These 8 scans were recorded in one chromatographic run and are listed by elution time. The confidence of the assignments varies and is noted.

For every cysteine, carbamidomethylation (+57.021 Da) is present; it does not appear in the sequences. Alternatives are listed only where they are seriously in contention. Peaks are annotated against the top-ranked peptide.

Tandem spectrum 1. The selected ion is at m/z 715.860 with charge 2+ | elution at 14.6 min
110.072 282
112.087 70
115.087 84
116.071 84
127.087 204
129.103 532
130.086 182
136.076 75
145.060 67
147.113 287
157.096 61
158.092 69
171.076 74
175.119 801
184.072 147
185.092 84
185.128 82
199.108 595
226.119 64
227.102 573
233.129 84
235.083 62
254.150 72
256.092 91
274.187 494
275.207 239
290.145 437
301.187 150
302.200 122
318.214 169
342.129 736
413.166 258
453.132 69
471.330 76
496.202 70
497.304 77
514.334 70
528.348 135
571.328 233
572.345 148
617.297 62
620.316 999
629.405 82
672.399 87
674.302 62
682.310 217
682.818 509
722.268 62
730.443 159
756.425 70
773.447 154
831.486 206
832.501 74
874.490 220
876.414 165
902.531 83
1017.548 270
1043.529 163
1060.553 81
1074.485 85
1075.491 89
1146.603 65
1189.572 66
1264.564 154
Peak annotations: none
Peptide call: no peptide assigned
Observed mass: 1429.705 Da

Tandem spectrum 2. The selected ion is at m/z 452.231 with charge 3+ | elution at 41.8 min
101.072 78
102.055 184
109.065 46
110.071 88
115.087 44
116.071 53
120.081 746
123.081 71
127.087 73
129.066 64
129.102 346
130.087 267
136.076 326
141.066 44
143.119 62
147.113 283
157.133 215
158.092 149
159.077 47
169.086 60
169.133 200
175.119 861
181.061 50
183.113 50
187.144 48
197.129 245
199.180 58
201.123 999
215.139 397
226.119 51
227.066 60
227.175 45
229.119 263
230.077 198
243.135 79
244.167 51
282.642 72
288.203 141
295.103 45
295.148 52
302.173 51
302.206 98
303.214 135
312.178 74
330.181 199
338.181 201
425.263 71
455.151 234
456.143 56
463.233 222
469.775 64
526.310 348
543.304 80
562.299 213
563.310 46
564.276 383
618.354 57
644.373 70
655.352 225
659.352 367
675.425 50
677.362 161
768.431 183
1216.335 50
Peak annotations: 175.119 (y1 +R), 312.178 (y2 +H), 425.263 (y3 +I), 526.310 (y4 +T), 655.352 (y5 +E), 768.431 (y6 +L), 158.092 (y1-NH3), 295.148 (y2-NH3), 227.066 (b2-NH3), 455.151 (b5-H2O), 101.072 (a1), 230.077 (internal DGG), 102.055 (imm(E)), 110.071 (imm(H))
Peptide call: QDGGDILETIHR isolated at M+1 - very strong
Modified residues: none
Formula: C56H92N18O21
Observed mass: 1353.671 Da (M+1 peak)

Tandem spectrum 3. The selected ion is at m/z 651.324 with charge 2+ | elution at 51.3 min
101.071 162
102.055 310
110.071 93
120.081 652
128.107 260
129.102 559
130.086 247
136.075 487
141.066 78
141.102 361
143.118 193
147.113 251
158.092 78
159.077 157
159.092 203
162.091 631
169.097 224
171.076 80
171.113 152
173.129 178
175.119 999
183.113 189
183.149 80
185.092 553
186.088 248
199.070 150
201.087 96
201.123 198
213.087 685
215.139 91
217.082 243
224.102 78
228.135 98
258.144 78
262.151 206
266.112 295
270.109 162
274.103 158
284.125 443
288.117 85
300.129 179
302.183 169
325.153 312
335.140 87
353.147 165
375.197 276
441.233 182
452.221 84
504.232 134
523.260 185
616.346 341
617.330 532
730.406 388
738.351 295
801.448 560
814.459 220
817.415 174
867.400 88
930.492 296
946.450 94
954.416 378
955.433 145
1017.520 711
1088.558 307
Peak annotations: 175.119 (y1 +R), 375.197 (y3 +AE), 504.232 (y4 +E), 617.330 (y5 +L), 730.406 (y6 +L), 801.448 (y7 +A), 930.492 (y8 +E), 1017.520 (y9 +S), 1088.558 (y10 +A), 213.087 (b2 +DP), 284.125 (b3 +A), 158.092 (y1-NH3), 266.112 (b3-H2O), 353.147 (b4-H2O), 185.092 (a2), 270.109 (internal ASE-H2O), 288.117 (internal ASE), 102.055 (imm(E))
Peptide call: DPASEALLEAER isolated at M+1 - very strong
Modified residues: none
Formula: C54H89N15O22
Observed mass: 1300.633 Da (M+1 peak)

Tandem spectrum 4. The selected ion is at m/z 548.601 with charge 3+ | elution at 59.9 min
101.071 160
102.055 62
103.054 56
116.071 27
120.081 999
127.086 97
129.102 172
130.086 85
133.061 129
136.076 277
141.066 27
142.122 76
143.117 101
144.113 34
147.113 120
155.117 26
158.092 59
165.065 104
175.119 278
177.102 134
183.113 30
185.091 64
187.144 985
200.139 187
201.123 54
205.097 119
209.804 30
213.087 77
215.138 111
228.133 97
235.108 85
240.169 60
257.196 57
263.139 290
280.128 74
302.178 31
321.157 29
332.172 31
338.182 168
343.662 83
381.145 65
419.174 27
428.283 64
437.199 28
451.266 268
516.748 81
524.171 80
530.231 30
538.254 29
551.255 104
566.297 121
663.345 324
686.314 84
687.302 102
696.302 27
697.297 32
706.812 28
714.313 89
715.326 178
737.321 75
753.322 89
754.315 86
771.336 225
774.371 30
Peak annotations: 175.119 (y1 +R), 338.182 (y2 +Y), 451.266 (y3 +I), 566.297 (y4 +D), 663.345 (y5 +P), 332.172 (y5++), 715.326 (y12++), 215.138 (b2 +TI), 158.092 (y1-NH3), 321.157 (y2-NH3), 774.371 (y6-H2O), 706.812 (y12-NH3++), 187.144 (a2), 102.055 (imm(E)), 136.076 (imm(Y))
Peptide call: TINLSEATEPDIYR + a sodium ion in place of a proton (+21.982 Da) (site open) - weak
Observed mass: 1642.781 Da

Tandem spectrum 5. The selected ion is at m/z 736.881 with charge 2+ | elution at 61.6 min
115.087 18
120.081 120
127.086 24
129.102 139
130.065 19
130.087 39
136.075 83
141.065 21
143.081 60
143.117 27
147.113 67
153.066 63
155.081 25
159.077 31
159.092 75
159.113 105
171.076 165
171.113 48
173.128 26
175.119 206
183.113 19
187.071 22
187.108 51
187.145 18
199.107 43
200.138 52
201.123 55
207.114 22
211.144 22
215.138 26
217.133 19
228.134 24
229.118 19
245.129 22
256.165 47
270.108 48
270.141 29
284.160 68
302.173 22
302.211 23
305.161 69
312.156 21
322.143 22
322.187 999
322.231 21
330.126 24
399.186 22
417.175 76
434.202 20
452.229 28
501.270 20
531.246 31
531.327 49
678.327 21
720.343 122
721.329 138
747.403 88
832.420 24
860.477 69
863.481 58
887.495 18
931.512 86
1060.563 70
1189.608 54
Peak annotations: 175.119 (y1 +R), 531.327 (y4 +LKD), 747.403 (y6 +TD), 860.477 (y7 +I), 931.512 (y8 +A), 1060.563 (y9 +E), 1189.608 (y10 +E), 171.076 (b2 +[+42.0106]-AG), 284.160 (b3 +I), 153.066 (b2-H2O), 143.081 (a2), 256.165 (a3)
Peptide call: [+42.0106]-AGIEEAITDLKDR - strong
Modified residues: acetylation on the N-terminus
Formula: C62H105N17O24
Observed mass: 1471.747 Da

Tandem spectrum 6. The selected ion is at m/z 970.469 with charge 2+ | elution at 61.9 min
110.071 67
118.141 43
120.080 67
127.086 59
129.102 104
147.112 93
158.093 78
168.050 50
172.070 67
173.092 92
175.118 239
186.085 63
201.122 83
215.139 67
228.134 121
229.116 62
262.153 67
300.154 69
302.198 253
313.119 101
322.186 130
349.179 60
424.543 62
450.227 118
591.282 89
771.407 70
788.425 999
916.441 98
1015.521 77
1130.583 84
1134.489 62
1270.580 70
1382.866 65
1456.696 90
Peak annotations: 175.118 (y1 +R), 262.153 (y2 +S), 349.179 (y3 +S), 450.227 (y4 +T), 788.425 (y7 +PQL), 1130.583 (y10 +DQV), 173.092 (b2 +TA), 158.093 (y1-NH3), 771.407 (y7-NH3), 1134.489 (b11-NH3), 201.122 (internal LN[+0.9840]-CO), 215.139 (internal LT), 228.134 (internal QV), 229.116 (internal LN[+0.9840]), 300.154 (internal ALN[+0.9840]), 120.080 (imm(F))
Peptide call: TALN[+0.9840]GM[+15.9949]GFDQVPQLTSSR isolated at M+1 - strong
Modified residues: deamidation on N4 and oxidation on M6
Formula: C81H131N23O30S
Observed mass: 1938.923 Da (M+1 peak)

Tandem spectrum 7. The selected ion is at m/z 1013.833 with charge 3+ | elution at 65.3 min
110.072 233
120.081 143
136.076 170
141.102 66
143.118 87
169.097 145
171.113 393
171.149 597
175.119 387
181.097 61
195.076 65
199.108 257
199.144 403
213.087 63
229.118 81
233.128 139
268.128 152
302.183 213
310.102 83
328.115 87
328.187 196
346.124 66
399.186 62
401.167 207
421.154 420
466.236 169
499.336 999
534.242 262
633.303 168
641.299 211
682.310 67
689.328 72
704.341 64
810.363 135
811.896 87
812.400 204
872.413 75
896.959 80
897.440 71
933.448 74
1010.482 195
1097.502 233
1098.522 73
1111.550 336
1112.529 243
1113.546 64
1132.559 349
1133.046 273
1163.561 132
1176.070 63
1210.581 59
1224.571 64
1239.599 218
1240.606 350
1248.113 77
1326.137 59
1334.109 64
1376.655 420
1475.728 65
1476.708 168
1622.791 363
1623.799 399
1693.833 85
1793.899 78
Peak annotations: 175.119 (y1 +R), 499.336 (y4 +PVK), 1097.502 (y9), 1210.581 (y10 +I), 1622.791 (y14), 811.896 (y14++), 1693.833 (y15 +A), 896.959 (y16++ +V), 1163.561 (y20++), 199.144 (b2 +VV), 328.187 (b3 +E), 171.149 (a2), 328.115 (internal ETD-H2O), 346.124 (internal ETD), 421.154 (internal PYC), 534.242 (internal PYCI), 633.303 (internal PYCIV), 704.341 (internal PYCIVA), 110.072 (imm(H)), 136.076 (imm(Y)), 812.400 (y14++ iso1), 1623.799 (y14 iso1)
Peptide call: VVETDPAPYCIVAPDTVIHCEGDPVKR isolated at M+2 - strong
Modified residues: only the fixed ones
Formula: C132H209N35O43S2
Observed mass: 3038.477 Da (M+2 peak)

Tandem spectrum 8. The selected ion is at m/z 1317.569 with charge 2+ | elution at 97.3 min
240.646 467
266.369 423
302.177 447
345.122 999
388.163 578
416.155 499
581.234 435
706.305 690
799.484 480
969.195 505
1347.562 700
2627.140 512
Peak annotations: 706.305 (y8), 345.122 (b3 +CPS), 416.155 (b4 +A), 388.163 (a4)
Peptide call: CPSASLDYVVEPWFM[+15.9949]GAGGDSDAGK isolated at M+2 - very weak
Observed mass: 2633.123 Da (M+2 peak)

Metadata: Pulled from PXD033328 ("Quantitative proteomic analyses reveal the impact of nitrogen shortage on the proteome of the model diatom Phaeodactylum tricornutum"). Source species: Phaeodactylum tricornutum. 20 µg protein stacked in NuPAGE gel, in-gel trypsin digestion, tip-based strong cation exchange into 4 fractions, C18 desalting; nanoLC (Reprosil C18, 140 min gradient) on Q Exactive HF, data-dependent MS/MS. The sample: strain: Pt1 CCMP2561; material: cells; time: 7 days. The enzyme used for digestion was trypsin. Which instrument and fragmentation? Q Exactive HF and HCD.